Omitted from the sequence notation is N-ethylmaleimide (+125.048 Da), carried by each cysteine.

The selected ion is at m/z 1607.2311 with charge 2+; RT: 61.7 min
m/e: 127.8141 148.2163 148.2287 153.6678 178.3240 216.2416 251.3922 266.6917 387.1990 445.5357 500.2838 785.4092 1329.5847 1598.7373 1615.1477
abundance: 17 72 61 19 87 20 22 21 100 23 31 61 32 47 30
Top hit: QSNGPDESGPSTPM[+15.9949]GSLILDNNSNPTSLPDR (tentative)
Explained peaks: y(3) at 387.1990; y(7) at 785.4092; parent-NH3(2+) at 1598.7373; y(12) at 1329.5847; y(4) at 500.2838

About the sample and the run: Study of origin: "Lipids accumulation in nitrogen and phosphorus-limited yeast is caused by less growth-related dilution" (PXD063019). Species listed for the study: Yarrowia lipolytica and Rhodotorula toruloides. Sample details: strain: IFO0880; material: cells; method: label-free data-dependent acquisition, Orbitrap Fusion Lumos. Digest: trypsin. Ions fragmented via HCD.